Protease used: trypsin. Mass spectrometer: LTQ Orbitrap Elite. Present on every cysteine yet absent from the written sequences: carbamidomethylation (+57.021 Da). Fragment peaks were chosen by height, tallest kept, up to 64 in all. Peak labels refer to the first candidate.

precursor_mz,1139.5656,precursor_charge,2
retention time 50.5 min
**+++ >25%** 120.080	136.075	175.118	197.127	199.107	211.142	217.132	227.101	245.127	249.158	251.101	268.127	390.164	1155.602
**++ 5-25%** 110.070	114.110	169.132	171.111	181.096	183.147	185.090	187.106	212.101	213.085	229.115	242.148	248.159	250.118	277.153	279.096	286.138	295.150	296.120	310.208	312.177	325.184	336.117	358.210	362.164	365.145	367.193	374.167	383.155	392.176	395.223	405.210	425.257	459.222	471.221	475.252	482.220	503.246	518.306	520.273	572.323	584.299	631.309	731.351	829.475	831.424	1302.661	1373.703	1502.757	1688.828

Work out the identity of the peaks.
175.118 [y1 +R], 312.177 [y2 +H], 425.257 [y3 +I], 572.323 [y4 +F], 831.424 [y6 +MQ], 1155.602 [y9 +PNL], 1302.661 [y10 +F], 1373.703 [y11 +A], 1502.757 [y12 +E], 1688.828 [y14 +SV], 277.153 [b2 +YL], 392.176 [b3 +D], 295.150 [y2-NH3], 374.167 [b3-H2O], 471.221 [b4-H2O], 249.158 [a2], 268.127 [internal PTS-H2O], 286.138 [internal PTS], 325.184 [internal PNL], 731.351 [internal PNLMQF], 110.070 [immonium H], 120.080 [immonium F], 136.075 [immonium Y]

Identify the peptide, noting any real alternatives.
YLDPTSVEAFPNLMQFIHR [0.99]